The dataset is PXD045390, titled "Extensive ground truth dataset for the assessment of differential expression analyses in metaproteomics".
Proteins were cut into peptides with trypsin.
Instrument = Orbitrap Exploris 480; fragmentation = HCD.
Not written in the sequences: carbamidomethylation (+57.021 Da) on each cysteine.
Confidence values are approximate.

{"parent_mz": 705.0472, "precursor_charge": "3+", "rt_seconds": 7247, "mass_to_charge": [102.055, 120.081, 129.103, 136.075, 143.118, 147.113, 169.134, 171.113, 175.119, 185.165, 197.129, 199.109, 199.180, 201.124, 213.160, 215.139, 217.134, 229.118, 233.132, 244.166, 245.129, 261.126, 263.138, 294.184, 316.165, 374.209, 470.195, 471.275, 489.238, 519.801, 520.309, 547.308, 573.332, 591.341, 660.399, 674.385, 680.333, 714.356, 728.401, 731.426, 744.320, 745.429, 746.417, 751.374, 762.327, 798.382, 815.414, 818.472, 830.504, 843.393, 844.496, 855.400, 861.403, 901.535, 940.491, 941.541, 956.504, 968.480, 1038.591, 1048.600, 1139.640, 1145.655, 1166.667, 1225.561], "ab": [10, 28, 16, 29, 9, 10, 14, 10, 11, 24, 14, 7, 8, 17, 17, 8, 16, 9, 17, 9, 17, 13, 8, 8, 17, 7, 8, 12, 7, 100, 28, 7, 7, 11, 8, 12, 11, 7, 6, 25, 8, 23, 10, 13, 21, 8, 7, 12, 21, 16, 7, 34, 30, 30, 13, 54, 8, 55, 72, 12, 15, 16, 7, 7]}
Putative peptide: M[Oxidation]LLDGDTVLTPPVAAVESLR
Probability correct: 99%
Competing matches: none in contention
PTMs: oxidation on M1
Chemical formula: C92H157N23O31S
Theoretical neutral mass: 2112.1137 Da
Mass error: +2.9 ppm
Share of listed intensity explained: 42%
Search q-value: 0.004
Identified fragments: 175.119: y1, 674.385: y6, 745.429: y7, 844.496: y8, 941.541: y9, 471.275: y9^2, 1038.591: y10, 519.801: y10^2, 1139.640: y11, 261.126: b2, 374.209: b3, 489.238: b4, 762.327: b7, 861.403: b8, 728.401: y7-NH3, 197.129: b2-CH4SO, 744.320: b7-H2O, 843.393: b8-H2O, 233.132: a2, 294.184: internal PPV, 102.055: imm E